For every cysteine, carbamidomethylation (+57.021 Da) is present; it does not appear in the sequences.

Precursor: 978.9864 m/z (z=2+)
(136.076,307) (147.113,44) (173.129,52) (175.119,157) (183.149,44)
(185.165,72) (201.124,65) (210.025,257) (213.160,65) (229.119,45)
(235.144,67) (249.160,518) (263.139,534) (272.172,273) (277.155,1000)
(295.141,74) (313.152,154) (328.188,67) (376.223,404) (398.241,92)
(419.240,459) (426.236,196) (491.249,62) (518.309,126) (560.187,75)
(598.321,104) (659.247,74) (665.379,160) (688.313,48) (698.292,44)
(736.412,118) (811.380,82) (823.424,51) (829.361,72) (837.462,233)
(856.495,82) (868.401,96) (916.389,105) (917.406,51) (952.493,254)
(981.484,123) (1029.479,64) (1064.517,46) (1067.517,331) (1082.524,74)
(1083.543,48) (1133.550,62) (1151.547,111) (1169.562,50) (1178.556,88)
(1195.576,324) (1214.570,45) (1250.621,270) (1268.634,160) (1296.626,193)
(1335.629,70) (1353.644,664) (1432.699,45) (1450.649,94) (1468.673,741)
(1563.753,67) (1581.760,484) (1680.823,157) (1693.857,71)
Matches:
1. IYVLDGTQN[+0.9840]DTAFVFPR (prob. 0.99)
Modifications: deamidation on N9
Calculated mass: 1955.9629 Da
Backbone bonds with an ion: 15 of 16
Species: Homo sapiens
Measured neutral mass: 1955.958 Da
Order not shown by the fragments: I1-Y2
Ion assignments:
(136.076,307)(imm(Y)) (147.113,44)(?) (173.129,52)(?) (175.119,157)(y1) (183.149,44)(?)
(185.165,72)(VL-CO internal) (201.124,65)(LD-CO internal) (210.025,257)(?) (213.160,65)(VL internal) (229.119,45)(LD internal)
(235.144,67)(YV-CO internal) (249.160,518)(a2) (263.139,534)(YV internal) (272.172,273)(y2) (277.155,1000)(b2)
(295.141,74)(?) (313.152,154)(?) (328.188,67)(VLD internal) (376.223,404)(b3) (398.241,92)(?)
(419.240,459)(y3) (426.236,196)(?) (491.249,62)(YVLD internal) (518.309,126)(y4) (560.187,75)(?)
(598.321,104)(?) (659.247,74)(?) (665.379,160)(y5) (688.313,48)(?) (698.292,44)(?)
(736.412,118)(y6) (811.380,82)(?) (823.424,51)(?) (829.361,72)(?) (837.462,233)(y7)
(856.495,82)(?) (868.401,96)(?) (916.389,105)(?) (917.406,51)(?) (952.493,254)(y8)
(981.484,123)(?) (1029.479,64)(?) (1064.517,46)(?) (1067.517,331)(y9) (1082.524,74)(?)
(1083.543,48)(?) (1133.550,62)(?) (1151.547,111)(?) (1169.562,50)(?) (1178.556,88)(y10-NH3)
(1195.576,324)(y10) (1214.570,45)(?) (1250.621,270)(?) (1268.634,160)(?) (1296.626,193)(y11)
(1335.629,70)(y12-H2O) (1353.644,664)(y12) (1432.699,45)(?) (1450.649,94)(y13-H2O) (1468.673,741)(y13)
(1563.753,67)(y14-H2O) (1581.760,484)(y14) (1680.823,157)(y15) (1693.857,71)(?)

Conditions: This one is from Homo sapiens. Experimental condition: material: lung tissue; clinical group: lung adenocarcinoma tumor; method: nanoLC-MS/MS, Q Exactive Plus, data-dependent, label-free. The proteins were cleaved with trypsin. The peptide ions were fragmented by HCD.